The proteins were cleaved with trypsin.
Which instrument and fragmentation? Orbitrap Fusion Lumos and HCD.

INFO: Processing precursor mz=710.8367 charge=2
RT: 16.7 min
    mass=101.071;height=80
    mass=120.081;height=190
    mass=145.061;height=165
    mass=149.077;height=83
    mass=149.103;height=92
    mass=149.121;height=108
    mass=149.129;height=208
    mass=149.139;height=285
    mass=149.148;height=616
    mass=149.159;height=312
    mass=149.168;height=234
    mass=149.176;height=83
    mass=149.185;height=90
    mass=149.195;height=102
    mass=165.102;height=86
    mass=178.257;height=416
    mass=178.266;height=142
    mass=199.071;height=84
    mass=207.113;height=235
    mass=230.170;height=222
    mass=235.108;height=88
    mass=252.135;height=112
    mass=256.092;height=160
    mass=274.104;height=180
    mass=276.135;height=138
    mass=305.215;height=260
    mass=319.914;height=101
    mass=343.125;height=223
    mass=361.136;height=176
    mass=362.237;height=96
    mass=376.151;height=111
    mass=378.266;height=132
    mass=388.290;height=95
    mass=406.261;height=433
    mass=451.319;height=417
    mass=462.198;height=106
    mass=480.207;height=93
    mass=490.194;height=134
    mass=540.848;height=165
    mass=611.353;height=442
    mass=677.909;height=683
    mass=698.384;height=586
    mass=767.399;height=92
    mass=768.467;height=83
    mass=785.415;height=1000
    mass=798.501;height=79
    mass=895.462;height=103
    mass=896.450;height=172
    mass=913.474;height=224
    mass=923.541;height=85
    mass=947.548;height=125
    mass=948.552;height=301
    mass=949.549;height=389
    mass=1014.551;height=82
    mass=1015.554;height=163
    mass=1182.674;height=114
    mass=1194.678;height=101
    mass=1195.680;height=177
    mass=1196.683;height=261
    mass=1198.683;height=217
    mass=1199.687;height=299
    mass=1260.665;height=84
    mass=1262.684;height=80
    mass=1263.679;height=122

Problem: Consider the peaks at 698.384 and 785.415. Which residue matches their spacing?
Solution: Gap of 87.031 observed, consistent with residue mass 87.032 for serine (S).

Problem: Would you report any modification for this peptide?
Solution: Yes, list carbamidomethylation on C9 and a TMTpro tag on K10.

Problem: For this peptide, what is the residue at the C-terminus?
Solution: Residue: lysine (K).

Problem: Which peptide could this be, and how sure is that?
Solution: SGESFQSSC(cam)K(tmtpro) (confidence 99%)

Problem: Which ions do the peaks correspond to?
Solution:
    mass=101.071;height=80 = imm Q
    mass=120.081;height=190 = imm F
    mass=145.061;height=165 = b2
    mass=149.077;height=83 = n/a
    mass=149.103;height=92 = n/a
    mass=149.121;height=108 = n/a
    mass=149.129;height=208 = n/a
    mass=149.139;height=285 = n/a
    mass=149.148;height=616 = n/a
    mass=149.159;height=312 = n/a
    mass=149.168;height=234 = n/a
    mass=149.176;height=83 = n/a
    mass=149.185;height=90 = n/a
    mass=149.195;height=102 = n/a
    mass=165.102;height=86 = n/a
    mass=178.257;height=416 = n/a
    mass=178.266;height=142 = n/a
    mass=199.071;height=84 = n/a
    mass=207.113;height=235 = n/a
    mass=230.170;height=222 = n/a
    mass=235.108;height=88 = n/a
    mass=252.135;height=112 = n/a
    mass=256.092;height=160 = b3-H2O
    mass=274.104;height=180 = b3
    mass=276.135;height=138 = n/a
    mass=305.215;height=260 = tag ion
    mass=319.914;height=101 = n/a
    mass=343.125;height=223 = b4-H2O
    mass=361.136;height=176 = b4
    mass=362.237;height=96 = n/a
    mass=376.151;height=111 = n/a
    mass=378.266;height=132 = n/a
    mass=388.290;height=95 = n/a
    mass=406.261;height=433 = n/a
    mass=451.319;height=417 = y1
    mass=462.198;height=106 = n/a
    mass=480.207;height=93 = n/a
    mass=490.194;height=134 = b5-H2O
    mass=540.848;height=165 = n/a
    mass=611.353;height=442 = y2
    mass=677.909;height=683 = n/a
    mass=698.384;height=586 = y3
    mass=767.399;height=92 = y4-H2O
    mass=768.467;height=83 = n/a
    mass=785.415;height=1000 = y4
    mass=798.501;height=79 = n/a
    mass=895.462;height=103 = y5-H2O
    mass=896.450;height=172 = y5-NH3
    mass=913.474;height=224 = y5
    mass=923.541;height=85 = n/a
    mass=947.548;height=125 = n/a
    mass=948.552;height=301 = n/a
    mass=949.549;height=389 = n/a
    mass=1014.551;height=82 = n/a
    mass=1015.554;height=163 = n/a
    mass=1182.674;height=114 = n/a
    mass=1194.678;height=101 = n/a
    mass=1195.680;height=177 = n/a
    mass=1196.683;height=261 = n/a
    mass=1198.683;height=217 = n/a
    mass=1199.687;height=299 = n/a
    mass=1260.665;height=84 = n/a
    mass=1262.684;height=80 = n/a
    mass=1263.679;height=122 = n/a